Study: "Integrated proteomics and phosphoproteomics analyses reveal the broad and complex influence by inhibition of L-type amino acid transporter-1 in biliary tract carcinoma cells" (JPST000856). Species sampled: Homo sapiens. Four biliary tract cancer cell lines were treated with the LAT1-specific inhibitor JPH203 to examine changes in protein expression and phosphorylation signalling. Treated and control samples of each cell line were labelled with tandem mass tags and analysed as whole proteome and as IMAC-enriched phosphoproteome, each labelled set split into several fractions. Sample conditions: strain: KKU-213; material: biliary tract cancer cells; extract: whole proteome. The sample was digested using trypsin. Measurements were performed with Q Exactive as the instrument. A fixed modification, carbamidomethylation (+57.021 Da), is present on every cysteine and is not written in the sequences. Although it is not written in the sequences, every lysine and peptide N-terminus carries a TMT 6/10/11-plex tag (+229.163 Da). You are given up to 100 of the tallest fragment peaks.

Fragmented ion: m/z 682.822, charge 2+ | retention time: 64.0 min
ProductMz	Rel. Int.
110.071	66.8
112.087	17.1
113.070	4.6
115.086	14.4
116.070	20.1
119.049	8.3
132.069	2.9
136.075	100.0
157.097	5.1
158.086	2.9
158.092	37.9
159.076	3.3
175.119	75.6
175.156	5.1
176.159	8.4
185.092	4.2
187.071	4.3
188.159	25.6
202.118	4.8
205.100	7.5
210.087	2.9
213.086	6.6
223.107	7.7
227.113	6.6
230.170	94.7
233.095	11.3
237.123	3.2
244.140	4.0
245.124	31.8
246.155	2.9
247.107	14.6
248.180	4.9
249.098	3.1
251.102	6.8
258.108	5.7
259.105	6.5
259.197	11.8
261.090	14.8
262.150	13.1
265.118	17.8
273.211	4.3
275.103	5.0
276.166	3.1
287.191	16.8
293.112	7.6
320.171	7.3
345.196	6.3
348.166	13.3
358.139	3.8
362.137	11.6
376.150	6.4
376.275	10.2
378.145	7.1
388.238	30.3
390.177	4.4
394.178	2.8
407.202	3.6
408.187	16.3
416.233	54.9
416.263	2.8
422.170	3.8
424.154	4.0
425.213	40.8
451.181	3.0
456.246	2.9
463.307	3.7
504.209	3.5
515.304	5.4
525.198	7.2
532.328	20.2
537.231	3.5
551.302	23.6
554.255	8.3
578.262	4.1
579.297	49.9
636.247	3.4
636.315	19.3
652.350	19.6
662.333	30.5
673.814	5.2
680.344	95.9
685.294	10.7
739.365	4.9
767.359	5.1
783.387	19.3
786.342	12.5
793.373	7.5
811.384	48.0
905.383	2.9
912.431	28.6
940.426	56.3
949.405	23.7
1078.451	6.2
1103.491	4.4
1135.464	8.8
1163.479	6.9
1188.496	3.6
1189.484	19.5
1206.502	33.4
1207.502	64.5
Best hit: GEYTMEYSR (confidence 99%)
Formula: C56[13C]4H90N13[15N]O20S | Calculated monoisotopic mass: 1363.6281 Da | Cleavages seen: 8 of 8 | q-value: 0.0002 | Protein's organism: Homo sapiens | Measured neutral mass: 1363.629 Da | Stretches of unproven order: none
What each peak is:
imm(R-NH3) 112.09
imm(Y) 136.08
y1-NH3 158.09
y1 175.12
internal TM-CO 205.10
internal YS-CO 223.11
intact tag 230.17
internal TM 233.10
internal YT-CO 237.12
y2-H2O 244.14
y2-NH3 245.12
internal YT-H2O 247.11
internal YS 251.10
a1 259.20
internal ME 261.09
y2 262.15
internal YT 265.12
internal EY-H2O 275.10
b1 287.19
internal EY 293.11
internal TME 362.14
a2 388.24
y3-H2O 407.20
y3-NH3 408.19
b2 416.23
internal MEY 424.15
y3 425.21
internal EYTM 525.20
y4-NH3 537.23
a3 551.30
y4 554.26
b3 579.30
a4 652.35
b4-H2O 662.33
p-H2O 2+ 673.81
b4 680.34
y5 685.29
a5 783.39
y6 786.34
b5-H2O 793.37
b5 811.38
a6 912.43
b6 940.43
y7 949.41
y8 1078.45
b7 1103.49